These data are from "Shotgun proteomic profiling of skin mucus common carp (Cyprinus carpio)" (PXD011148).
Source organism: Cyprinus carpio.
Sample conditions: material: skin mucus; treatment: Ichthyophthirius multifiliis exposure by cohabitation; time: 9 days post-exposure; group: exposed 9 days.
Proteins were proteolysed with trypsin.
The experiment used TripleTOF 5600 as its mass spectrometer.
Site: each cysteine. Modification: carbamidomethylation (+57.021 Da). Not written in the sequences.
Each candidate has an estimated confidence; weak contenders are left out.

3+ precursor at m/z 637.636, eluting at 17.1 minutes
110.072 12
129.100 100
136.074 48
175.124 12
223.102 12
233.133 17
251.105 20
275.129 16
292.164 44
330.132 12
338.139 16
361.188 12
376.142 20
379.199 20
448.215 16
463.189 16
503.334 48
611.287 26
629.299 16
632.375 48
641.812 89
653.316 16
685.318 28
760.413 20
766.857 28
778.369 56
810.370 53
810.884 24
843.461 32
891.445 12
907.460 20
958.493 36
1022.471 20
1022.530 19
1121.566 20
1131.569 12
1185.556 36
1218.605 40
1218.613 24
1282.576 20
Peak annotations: 503.334 = y(4), 632.375 = y(5) +E, 907.460 = y(7) +M[Oxidation]Q, 1185.556 = y(9) +YD, 641.812 = y(10)(2+) +P, 685.318 = y(11)(2+) +S, 766.857 = y(12)(2+) +Y, 810.370 = y(13)(2+) +S, 292.164 = b(2) +YK, 379.199 = b(3) +S, 629.299 = b(5) +YS, 958.493 = y(8)-CH4SO, 1121.566 = y(9)-CH4SO, 1218.613 = y(10)-CH4SO, 778.369 = y(13)-CH4SO(2+), 361.188 = b(3)-H2O, 611.287 = b(5)-H2O, 251.105 = int(SY), 136.074 = immonium Y
Rank 1: YKSYSPYDM[Oxidation]QESIRK - 99%
Bonds covered: 8 of 14; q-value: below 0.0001; Neutral mass: 1909.886 Da; Order taken from the database: Y1-K2, Y7-D8, M9-Q10, S12-K15